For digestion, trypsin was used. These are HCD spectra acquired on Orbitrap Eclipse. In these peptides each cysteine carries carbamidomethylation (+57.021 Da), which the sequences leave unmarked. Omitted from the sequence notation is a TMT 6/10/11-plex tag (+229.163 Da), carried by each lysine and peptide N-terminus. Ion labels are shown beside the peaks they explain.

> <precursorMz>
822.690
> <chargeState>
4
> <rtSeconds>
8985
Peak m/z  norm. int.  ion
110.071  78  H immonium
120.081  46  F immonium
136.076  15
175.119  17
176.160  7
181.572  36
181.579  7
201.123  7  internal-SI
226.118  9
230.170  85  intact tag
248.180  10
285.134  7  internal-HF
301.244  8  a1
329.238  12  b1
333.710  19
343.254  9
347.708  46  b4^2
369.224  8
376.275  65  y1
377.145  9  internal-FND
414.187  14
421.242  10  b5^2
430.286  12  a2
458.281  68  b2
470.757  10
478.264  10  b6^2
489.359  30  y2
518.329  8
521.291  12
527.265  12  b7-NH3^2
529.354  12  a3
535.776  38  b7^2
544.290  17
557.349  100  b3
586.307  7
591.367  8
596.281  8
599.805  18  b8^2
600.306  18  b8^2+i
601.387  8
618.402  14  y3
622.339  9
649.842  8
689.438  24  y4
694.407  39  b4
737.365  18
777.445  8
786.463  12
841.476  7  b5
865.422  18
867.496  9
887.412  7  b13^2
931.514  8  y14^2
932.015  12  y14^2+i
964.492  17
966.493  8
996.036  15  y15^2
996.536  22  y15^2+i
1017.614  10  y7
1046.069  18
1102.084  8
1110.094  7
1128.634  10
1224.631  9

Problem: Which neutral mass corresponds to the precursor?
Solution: 3286.731 Da, the result of (m/z minus 1.00728) times 4.

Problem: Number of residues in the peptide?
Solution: 24 residues in total.

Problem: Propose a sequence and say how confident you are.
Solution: VEVHFNDQVEEMSIRLDQTVAELK
Assignment confidence: 99%

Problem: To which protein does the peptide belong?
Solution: Tubulin-specific chaperone cofactor E-like protein (Tbcel, Q8C5W3), residues 346 to 369.

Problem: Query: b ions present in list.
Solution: b1, b2, b3, b4, b5, b6, b7, b8 and b13.